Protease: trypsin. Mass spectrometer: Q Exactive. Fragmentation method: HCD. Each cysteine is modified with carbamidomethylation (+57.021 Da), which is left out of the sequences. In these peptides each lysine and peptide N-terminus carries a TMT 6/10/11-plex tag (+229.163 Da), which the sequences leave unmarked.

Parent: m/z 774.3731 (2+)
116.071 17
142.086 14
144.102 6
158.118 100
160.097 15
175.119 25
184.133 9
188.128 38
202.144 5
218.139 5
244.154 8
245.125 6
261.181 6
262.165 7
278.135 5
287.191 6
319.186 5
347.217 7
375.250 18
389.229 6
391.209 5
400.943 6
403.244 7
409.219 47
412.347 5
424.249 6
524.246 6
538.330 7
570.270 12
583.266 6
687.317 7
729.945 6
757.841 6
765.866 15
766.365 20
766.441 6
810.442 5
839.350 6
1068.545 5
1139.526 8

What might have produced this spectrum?
  GHREEGEDFSR [99%]

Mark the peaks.
175.12 -> y1; 245.13 -> y2-NH3; 287.19 -> b1; 391.21 -> y3-H2O; 409.22 -> y3; 424.25 -> b2; 524.25 -> y4; 570.27 -> b8++; 687.32 -> b10++; 765.87 -> parent-NH3++; 766.37 -> parent-NH3++ 13C; 839.35 -> y7; 1139.53 -> b8

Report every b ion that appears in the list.
b1, b2, b8 and b10.

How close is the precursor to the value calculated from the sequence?
Referenced to the computed m/z of 774.3736, the error is -0.7 ppm.

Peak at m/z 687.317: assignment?
The annotation at m/z 687.317 is b10++, which stands for the first 10 residues (GHREEGEDFS), charge 2+.

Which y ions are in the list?
y1, y3, y4 and y7.